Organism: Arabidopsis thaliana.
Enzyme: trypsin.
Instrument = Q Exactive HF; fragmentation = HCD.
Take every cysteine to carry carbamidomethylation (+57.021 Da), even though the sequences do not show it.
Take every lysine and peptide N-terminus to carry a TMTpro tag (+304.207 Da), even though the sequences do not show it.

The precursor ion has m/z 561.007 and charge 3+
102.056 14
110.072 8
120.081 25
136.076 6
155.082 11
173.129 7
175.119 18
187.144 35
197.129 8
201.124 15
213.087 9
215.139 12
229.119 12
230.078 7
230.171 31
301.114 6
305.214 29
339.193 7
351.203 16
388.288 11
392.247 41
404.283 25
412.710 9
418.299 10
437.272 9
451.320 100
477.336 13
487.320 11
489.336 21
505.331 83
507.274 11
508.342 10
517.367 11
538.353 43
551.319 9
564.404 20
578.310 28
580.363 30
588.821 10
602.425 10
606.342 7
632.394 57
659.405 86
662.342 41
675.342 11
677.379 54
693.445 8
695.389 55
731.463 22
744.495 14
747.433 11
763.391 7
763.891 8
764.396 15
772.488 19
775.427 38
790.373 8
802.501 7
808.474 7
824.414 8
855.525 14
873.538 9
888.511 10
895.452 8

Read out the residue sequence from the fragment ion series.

From precursor m/z 561.007 and charge 3+, the neutral mass comes to 1679.999 Da.

The y ions, taken from the C-terminus, build up from water plus a proton (19.018):
y1 451.320: +432.302 = K(+304.21)
y2 580.363: +129.043 = E
y3 695.389: +115.026 = D
y4 808.474: +113.085 = L/I
The last y ion falls 872.53 short of MH+, which corresponds to unidentified residues

With a proton (1.007) as the starting point, the b ladder from the N-terminus reads:
b1 392.247: +391.240 = S with the terminal +304.21
b2 505.331: +113.084 = L/I
b4 659.405: +154.074 = a gap consistent with G + P
b5 772.488: +113.083 = L/I
b6 873.538: +101.050 = T

Together the steps give SL[gap 154.074]LTLDEK, with each open stretch written as its mass. L = Leu or Ile.

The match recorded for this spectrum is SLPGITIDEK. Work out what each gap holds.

154.074 Da is PG, whose residues add up to 154.074.
The peptide's calculated mass is 1679.995 Da.

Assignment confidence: 99%
Marked peaks: {"E immonium": 102.056, "internal PG": 155.082, "internal IT-CO": 187.144, "internal IT-H2O": 197.129, "internal ID-CO": 201.124, "internal IT": 215.139, "internal ID": 229.119, "cleaved tag": 305.214, "y3-H2O++": 339.193, "b1": 392.247, "y1": 451.320, "a2": 477.336, "b2-H2O": 487.320, "b2": 505.331, "y2": 580.363, "b4": 659.405, "y3-H2O": 677.379, "y3": 695.389, "a5": 744.495, "b5": 772.488, "y4": 808.474, "b6-H2O": 855.525, "b6": 873.538}